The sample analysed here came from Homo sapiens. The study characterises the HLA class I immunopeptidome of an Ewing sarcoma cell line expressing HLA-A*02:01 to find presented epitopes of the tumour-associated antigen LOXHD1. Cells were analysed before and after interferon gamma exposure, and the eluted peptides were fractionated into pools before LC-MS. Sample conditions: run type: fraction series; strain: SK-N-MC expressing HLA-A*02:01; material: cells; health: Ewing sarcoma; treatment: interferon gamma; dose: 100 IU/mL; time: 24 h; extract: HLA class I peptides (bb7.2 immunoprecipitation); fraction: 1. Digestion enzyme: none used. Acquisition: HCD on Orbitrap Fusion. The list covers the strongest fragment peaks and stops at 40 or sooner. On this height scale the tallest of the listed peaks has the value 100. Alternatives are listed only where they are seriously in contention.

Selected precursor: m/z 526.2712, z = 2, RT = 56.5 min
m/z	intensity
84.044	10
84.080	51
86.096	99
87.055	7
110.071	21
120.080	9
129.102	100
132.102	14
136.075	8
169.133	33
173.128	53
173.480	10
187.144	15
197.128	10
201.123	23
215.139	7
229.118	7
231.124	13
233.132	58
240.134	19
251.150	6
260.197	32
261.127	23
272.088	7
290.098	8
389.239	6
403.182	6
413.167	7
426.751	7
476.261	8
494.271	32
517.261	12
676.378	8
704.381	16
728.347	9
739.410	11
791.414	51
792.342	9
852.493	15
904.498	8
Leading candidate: M[+15.9949]LSSDLEKL (secure)
Chemical formula: C44H78N10O17S
Error: +1.1 ppm
Intensity explained: 54%
Bond coverage: 6 of 8
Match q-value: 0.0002
Peaks accounted for:
ion	m/z
y1	132.102
y2	260.197
y3	389.239
y6	704.381
y7	791.414
y8	904.498
b2	261.127
b7	792.342
b2-CH4SO	197.128
b7-CH4SO	728.347
a2	233.132
prec-CH4SO^2	494.271
prec-H2O^2	517.261
int(SSD-H2O)	272.088
int(SSD)	290.098
int(LSSD)	403.182
immonium E-H2O	84.044
immonium K-NH3	84.080
immonium L/I	86.096